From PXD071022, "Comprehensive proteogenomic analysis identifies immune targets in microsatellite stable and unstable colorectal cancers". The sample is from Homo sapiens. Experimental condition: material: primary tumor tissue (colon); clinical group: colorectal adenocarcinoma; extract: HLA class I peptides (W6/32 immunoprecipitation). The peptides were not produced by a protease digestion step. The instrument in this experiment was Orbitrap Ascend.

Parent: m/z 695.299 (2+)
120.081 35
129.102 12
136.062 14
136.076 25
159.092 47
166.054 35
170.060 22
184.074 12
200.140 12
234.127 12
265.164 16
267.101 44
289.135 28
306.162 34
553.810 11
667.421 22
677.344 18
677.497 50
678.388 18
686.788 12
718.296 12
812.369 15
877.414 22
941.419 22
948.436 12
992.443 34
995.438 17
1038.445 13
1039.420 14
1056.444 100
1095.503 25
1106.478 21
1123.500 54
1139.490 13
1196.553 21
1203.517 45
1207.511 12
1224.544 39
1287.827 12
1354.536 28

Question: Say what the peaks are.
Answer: 1056.444 y8, 1123.500 b8, 159.092 immonium W, 1203.517 y9, 267.101 y2, 1224.544 b9, 120.081 immonium F, 166.054 y1, 992.443 y8-CH4SO, 306.162 a2, 1095.503 a8, 877.414 y7-CH4SO, 941.419 y7, 1106.478 b8-NH3, 1196.553 a9, 995.438 b7, 812.369 y6, 1039.420 y8-NH3, 686.788 p-NH3^2+, 1207.511 b9-NH3

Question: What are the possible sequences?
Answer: {"WFDERFNQTM(+15.99)": 0.99}

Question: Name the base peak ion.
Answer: Ion: y8. m/z: 1056.444. Corresponds to the last 8 residues (DERFNQTM), charge 1+.

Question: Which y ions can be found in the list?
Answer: y1, y2, y6, y7, y8 and y9.

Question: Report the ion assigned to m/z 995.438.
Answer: What appears at m/z 995.438 is b7, namely the first 7 residues (WFDERFN), charge 1+.